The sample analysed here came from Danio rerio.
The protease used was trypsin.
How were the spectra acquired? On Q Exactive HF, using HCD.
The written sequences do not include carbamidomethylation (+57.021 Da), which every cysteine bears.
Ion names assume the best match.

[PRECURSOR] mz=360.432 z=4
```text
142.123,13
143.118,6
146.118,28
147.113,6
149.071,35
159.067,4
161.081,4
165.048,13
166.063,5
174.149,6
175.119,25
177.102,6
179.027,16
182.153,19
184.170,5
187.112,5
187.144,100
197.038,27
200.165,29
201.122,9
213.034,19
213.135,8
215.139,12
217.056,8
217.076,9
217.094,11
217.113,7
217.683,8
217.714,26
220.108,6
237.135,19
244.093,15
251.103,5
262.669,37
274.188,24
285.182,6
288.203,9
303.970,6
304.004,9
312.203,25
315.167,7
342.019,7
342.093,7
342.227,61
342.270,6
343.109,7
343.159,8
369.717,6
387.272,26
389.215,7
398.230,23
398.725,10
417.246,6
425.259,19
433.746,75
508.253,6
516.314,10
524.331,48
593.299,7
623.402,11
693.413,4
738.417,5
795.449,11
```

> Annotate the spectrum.
m/z 175.119: y1
m/z 288.203: y2
m/z 425.259: y3
m/z 213.135: y3 2+
m/z 524.331: y4
m/z 262.669: y4 2+
m/z 237.135: b2
m/z 508.253: b5

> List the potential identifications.
1. VHVGDEDYVHLR: 99%

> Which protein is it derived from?
Cystatin-B (cst14a.1, E7EYW5), residues 59 to 70; it is shared, with other genes numbering 1.

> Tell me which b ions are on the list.
b2 and b5.

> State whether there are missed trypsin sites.
None present.